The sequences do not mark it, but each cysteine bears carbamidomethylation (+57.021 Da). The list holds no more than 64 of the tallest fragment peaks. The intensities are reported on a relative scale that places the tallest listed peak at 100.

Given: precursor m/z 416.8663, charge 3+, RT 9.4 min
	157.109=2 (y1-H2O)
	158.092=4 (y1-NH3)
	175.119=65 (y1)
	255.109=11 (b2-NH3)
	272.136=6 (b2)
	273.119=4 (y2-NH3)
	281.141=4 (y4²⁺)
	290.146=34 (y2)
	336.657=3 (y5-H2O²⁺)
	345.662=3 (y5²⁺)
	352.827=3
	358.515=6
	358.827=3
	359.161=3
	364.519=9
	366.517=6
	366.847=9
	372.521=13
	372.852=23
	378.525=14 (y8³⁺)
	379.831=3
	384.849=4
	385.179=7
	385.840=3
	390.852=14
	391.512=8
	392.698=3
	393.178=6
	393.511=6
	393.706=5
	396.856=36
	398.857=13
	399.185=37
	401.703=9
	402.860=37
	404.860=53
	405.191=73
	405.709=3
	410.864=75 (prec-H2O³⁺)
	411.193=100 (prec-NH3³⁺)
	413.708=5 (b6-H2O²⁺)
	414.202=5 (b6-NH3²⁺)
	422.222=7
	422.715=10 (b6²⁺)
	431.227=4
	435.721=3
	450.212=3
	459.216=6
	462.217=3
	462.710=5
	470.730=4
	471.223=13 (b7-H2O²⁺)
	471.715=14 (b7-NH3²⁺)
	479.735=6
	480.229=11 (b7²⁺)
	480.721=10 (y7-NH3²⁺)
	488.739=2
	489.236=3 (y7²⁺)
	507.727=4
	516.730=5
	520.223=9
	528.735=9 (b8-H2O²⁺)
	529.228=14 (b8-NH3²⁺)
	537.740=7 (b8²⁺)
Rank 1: DRMRERDDR
Posterior probability: 99%
Monoisotopic mass: 1247.5789 Da; Precursor error: -1.5 ppm; Share of listed intensity explained: 48%; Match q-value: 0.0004; Protein: Pre-mRNA 3'-end-processing factor FIP1 (LOC113492887, A0A7E5VDM3); Protein positions: 404-412

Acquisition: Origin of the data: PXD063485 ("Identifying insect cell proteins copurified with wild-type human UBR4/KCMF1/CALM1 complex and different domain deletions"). This one is from Trichoplusia ni. Human UBR4/KCMF1/CALM1 E4 ubiquitin ligase complexes (wild type and deletions of the KCMF1 ZZ-DZB domain, the UBR4 BS2 domain or the UBR4 UBL domain) were purified from insect cells. LC-MS identified insect proteins that copurify with the complexes, looking for proteins lost on domain deletion. Digests with three proteases were used to map the native N-termini of the copurified proteins. Each run is a combined search result covering several complex variants. enzyme=Asp-N. The instrument in this experiment was Orbitrap Exploris 480; ions were fragmented by HCD.